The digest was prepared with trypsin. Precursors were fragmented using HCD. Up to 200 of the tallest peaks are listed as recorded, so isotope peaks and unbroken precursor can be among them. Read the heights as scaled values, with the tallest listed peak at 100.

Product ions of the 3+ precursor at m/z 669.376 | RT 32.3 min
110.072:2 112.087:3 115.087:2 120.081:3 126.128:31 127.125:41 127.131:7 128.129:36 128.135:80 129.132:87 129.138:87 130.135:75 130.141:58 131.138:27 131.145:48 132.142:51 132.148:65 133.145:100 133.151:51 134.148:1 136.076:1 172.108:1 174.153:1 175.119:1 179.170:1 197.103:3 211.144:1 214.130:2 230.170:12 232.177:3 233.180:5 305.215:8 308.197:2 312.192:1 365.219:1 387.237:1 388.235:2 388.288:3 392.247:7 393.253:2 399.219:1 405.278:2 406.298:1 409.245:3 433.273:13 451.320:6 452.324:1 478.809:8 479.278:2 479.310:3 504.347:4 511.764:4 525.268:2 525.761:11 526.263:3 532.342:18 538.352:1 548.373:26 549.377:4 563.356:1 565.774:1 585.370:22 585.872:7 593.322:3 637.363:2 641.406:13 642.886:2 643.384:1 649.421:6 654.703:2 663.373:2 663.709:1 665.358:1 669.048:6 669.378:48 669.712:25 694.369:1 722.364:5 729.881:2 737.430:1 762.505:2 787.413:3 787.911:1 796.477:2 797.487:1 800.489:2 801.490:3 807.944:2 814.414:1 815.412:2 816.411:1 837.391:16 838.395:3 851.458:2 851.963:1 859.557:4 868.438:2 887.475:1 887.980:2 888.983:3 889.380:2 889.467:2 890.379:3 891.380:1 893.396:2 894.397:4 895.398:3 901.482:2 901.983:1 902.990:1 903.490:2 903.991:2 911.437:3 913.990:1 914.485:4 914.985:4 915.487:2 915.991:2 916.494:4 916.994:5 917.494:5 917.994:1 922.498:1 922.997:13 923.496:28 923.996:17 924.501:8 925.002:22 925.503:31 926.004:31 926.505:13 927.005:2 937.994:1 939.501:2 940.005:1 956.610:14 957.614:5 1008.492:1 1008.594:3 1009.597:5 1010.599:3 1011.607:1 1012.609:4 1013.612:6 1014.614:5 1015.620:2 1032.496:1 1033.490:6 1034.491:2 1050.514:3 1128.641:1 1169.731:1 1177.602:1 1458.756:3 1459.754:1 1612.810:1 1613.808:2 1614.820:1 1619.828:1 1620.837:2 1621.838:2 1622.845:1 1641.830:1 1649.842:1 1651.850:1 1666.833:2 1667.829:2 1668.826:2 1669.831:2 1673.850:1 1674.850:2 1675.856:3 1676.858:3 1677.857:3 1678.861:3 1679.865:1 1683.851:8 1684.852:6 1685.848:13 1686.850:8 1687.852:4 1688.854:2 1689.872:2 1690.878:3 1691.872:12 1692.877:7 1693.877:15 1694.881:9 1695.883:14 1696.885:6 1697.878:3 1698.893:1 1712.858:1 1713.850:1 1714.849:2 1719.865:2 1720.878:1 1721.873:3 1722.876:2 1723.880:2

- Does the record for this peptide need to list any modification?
  Yes. Mods: a TMTpro tag on the N-terminus and a TMTpro tag on K13.

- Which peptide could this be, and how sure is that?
  [TMTpro]-SSDENGRPPLTPK[TMTpro] - 99%

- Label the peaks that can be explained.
  451.320 y1 +K[TMTpro]
548.373 y2 +P
649.421 y3 +T
762.505 y4 +L
859.557 y5 +P
956.610 y6 +P
478.809 y6++
1169.731 y8 +GR
585.370 y8++
807.944 y12++
392.247 b1 +[TMTpro]-S
479.278 b2 +S
837.391 b5 +DEN
1050.514 b7 +GR
525.761 b7++
1458.756 b11
729.881 b11++
1032.496 b7-H2O
1033.490 b7-NH3
565.774 b8-NH3++
663.373 prec-H2O+++
669.378 prec+++
308.197 int(PPL)
312.192 int(PLT)
409.245 int(PPLT)
112.087 imm. R-NH3
305.215 intact tag
126.128 tag reporter
127.125 tag reporter
127.131 tag reporter
128.129 tag reporter
128.135 tag reporter
129.132 tag reporter
129.138 tag reporter
130.135 tag reporter
130.141 tag reporter
131.138 tag reporter
131.145 tag reporter
132.142 tag reporter
132.148 tag reporter
133.145 tag reporter
133.151 tag reporter
134.148 tag reporter
393.253 b1 M+1
452.324 y1 M+1
479.310 y6++ M+1
526.263 b7++ M+1
549.377 y2 M+1
585.872 y8++ M+1
663.709 prec-H2O+++ M+1
669.712 prec+++ M+1
838.395 b5 M+1
957.614 y6 M+1
1034.491 b7-NH3 M+1
1459.754 b11 M+1

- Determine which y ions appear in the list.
  y1, y2, y3, y4, y5, y6, y8 and y12.

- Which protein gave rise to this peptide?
  Non-structural protein 1 (NS1, A0A8G1H3J2, Influenza A), residues 205 to 217.